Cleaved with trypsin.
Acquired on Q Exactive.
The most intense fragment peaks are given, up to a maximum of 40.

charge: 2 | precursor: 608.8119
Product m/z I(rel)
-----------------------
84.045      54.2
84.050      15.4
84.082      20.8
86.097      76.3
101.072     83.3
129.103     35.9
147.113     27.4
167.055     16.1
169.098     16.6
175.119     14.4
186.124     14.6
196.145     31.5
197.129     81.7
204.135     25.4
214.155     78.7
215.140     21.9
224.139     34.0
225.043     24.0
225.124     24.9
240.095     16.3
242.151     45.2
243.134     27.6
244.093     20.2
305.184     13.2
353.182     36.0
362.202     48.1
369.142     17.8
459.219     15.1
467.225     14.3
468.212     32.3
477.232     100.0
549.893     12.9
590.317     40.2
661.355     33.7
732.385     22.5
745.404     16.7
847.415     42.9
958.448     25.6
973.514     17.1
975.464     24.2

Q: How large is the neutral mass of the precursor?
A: 1215.609 Da, where the mass equals 2 times (m/z − 1.00728).

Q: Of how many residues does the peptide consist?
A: It has 12 residues.

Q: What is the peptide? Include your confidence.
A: QLQDAALDGTGK (0.99)

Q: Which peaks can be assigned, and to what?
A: imm Q-NH3 84.05; imm K-NH3 84.08; imm L/I 86.10; a(1) 101.07; y(1)-H2O 129.10; y(1) 147.11; y(2)-H2O 186.12; y(2) 204.14; a(2) 214.16; b(2)-H2O 224.14; b(2)-NH3 225.12; b(2) 242.15; internal QD 244.09; y(3) 305.18; b(3)-NH3 353.18; y(4) 362.20; y(5)-H2O 459.22; b(4)-H2O 467.23; b(4)-NH3 468.21; y(5) 477.23; y(6) 590.32; y(7) 661.36; y(8) 732.39; y(9) 847.42; y(10)-NH3 958.45; y(10) 975.46

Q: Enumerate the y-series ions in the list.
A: y1, y2, y3, y4, y5, y6, y7, y8, y9 and y10.